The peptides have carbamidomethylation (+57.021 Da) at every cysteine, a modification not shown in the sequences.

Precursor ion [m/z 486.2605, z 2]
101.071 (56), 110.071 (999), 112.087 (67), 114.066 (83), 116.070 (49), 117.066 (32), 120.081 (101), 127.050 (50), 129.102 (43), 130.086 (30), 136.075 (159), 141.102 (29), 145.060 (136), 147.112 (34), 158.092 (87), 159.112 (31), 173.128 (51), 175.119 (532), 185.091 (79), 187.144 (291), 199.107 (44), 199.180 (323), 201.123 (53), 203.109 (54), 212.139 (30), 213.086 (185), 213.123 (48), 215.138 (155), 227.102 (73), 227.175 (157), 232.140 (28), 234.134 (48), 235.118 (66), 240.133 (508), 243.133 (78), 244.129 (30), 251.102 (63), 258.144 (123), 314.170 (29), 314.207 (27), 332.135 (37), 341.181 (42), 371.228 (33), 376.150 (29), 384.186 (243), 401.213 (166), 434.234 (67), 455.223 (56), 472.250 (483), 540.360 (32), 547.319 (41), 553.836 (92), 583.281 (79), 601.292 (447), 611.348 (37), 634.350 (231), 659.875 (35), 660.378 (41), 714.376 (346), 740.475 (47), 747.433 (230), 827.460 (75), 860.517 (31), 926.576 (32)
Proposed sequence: (+43.01)-TLLEAPER 90%
Formula: C41H70N12O15
Mass error: -2.0 ppm
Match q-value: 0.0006
Protein's organism: Rattus norvegicus
Order not shown by the fragments: P6-E7
Ions assigned: 112.087: Imm-R-NH3 | 117.066: a1 | 145.060: b1 | 158.092: y1-NH3 | 175.119: y1 | 199.107: internal PE-CO | 199.180: internal LL-CO | 215.138: internal LE-CO | 227.102: internal PE | 227.175: internal LL | 240.133: b2-H2O | 243.133: internal LE | 258.144: b2 | 314.170: internal LEA | 371.228: b3 | 384.186: y3-NH3 | 401.213: y3 | 455.223: y4-NH3 | 472.250: y4 | 583.281: y5-H2O | 601.292: y5 | 714.376: y6 | 827.460: y7

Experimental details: The sample material stems from Rattus norvegicus. The sample: method: nanoLC-MS/MS, data-dependent acquisition, label-free. The protease used was trypsin.